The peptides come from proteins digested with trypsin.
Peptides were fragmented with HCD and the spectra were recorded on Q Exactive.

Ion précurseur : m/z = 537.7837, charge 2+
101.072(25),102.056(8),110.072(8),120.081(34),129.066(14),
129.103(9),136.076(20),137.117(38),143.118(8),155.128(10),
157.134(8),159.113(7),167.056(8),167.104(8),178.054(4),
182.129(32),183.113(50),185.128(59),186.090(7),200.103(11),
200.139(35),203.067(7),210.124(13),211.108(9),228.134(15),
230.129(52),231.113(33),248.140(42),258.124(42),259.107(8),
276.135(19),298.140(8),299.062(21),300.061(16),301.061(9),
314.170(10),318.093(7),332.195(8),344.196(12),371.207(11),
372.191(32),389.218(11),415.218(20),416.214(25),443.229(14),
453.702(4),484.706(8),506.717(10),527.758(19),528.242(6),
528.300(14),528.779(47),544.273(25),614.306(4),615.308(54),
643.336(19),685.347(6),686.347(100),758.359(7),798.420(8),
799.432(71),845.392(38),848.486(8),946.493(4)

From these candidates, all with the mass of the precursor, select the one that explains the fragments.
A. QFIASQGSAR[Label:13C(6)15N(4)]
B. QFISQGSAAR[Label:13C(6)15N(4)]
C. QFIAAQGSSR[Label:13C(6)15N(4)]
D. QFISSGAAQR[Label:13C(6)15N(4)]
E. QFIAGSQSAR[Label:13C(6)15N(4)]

Answer C: QFIAAQGSSR[Label:13C(6)15N(4)]. Ion matches (b and y): 7 for A, 6 for B, 9 for C, 6 for D and 7 for E.

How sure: 0.99
Peak assignments:
mz,ion
101.07,a1
120.08,F immonium
185.13,y1
200.10,internal-AQ
248.14,a2
258.12,b2-H2O
259.11,b2-NH3
276.14,b2
332.20,internal-FIA
371.21,b3-H2O
372.19,b3-NH3
389.22,b3
416.21,y4
443.23,b4-NH3
528.78,precursor-H2O++
544.27,y5
615.31,y6
686.35,y7
799.43,y8
946.49,y9